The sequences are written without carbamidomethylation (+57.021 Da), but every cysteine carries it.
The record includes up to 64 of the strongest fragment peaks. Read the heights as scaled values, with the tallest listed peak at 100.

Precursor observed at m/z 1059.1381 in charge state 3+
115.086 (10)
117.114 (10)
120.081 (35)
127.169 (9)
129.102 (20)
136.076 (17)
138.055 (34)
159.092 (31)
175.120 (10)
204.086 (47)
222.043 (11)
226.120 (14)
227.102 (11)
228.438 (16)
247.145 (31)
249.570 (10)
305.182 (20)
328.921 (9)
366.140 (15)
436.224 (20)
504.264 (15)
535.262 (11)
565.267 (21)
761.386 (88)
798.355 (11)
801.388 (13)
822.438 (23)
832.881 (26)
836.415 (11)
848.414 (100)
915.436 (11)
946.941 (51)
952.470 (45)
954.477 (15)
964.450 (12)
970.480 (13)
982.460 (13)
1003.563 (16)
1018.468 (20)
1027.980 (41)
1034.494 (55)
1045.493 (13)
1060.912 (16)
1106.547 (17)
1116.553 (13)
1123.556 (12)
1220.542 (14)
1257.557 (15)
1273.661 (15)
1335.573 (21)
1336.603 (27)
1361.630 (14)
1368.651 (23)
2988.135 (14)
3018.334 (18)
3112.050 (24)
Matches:
#1 VFAWGMGTNYQLGTGQEDDAWSPVEMTGK: 90%
Elemental formula: C140H203N35O46S2
Error: -4.3 ppm
Matched intensity: 44%
Bond coverage: 12 of 28
Protein: Regulator of chromosome condensation 1 (Rcc1, A0A8I6AEW5)
Protein positions: 447-475
Peak identities:
* 120.081 = Imm-F
* 129.102 = y1-H2O
* 136.076 = Imm-Y
* 159.092 = Imm-W
* 247.145 = b2
* 305.182 = y3
* 436.224 = y4
* 504.264 = b4
* 565.267 = y5
* 761.386 = y7
* 848.414 = y8
* 964.450 = b9
* 1034.494 = y9
* 1220.542 = y11
* 1335.573 = y12
* 1336.603 = y25++
* 1368.651 = b12

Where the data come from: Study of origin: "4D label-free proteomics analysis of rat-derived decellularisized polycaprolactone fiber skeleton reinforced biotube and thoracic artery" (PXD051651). Sample source (organism): Rattus norvegicus. Protein digestion was performed with trypsin. The mass spectrometer used was Orbitrap Fusion, with HCD as the fragmentation method.